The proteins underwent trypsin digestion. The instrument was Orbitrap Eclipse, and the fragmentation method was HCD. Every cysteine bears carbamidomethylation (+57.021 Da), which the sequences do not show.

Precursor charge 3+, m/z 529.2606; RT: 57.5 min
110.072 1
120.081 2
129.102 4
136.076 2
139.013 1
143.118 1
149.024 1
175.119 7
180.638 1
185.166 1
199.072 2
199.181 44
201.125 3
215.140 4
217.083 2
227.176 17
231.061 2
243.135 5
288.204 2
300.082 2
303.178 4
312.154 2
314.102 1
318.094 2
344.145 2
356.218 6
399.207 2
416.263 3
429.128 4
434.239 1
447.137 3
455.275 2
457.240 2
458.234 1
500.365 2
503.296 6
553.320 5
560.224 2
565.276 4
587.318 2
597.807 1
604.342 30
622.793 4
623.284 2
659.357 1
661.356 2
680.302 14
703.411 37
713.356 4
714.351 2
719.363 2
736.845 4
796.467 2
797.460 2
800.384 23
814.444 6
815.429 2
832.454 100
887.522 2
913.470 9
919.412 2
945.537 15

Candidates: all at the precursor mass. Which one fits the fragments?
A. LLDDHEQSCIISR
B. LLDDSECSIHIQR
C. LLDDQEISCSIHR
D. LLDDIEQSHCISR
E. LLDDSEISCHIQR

It is E, LLDDSEISCHIQR. Per candidate, the matched b and y ions number 6 for A, 11 for B, 6 for C, 6 for D and 13 for E.

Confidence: 99%
Peak identities: {"199.18": "a2", "800.38": "y6", "227.18": "b2", "680.30": "y11 2+", "913.47": "y7", "175.12": "y1", "553.32": "y4", "303.18": "y2", "622.79": "y10 2+", "713.36": "y5", "565.28": "y9 2+", "736.85": "y12 2+", "416.26": "y3", "447.14": "int. DDSE", "300.08": "int. DDS-H2O", "457.24": "y7 2+", "318.09": "int. DDS", "344.15": "int. LDD", "110.07": "H immonium"}